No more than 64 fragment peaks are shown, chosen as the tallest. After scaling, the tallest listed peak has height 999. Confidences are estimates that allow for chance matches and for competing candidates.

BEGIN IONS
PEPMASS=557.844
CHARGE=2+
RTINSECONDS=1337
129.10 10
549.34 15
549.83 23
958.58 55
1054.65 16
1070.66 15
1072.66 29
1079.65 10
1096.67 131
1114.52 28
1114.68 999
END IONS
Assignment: RTDKVRALR, probability 60%
Precursor neutral mass: 1113.673 Da
Matched peaks:
m/z 549.34: parent-NH3^2+
m/z 958.58: y8
m/z 1114.68: parent

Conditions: Organism: Homo sapiens. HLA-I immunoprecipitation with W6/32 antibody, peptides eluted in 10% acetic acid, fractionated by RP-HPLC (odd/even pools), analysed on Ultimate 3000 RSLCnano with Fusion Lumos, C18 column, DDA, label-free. Conditions of this sample: strain: ECN90 beta-cell line; material: pancreatic beta cells; treatment: interferon-alpha; fraction: odd HPLC fractions pool. Sample preparation did not include digestion with a protease.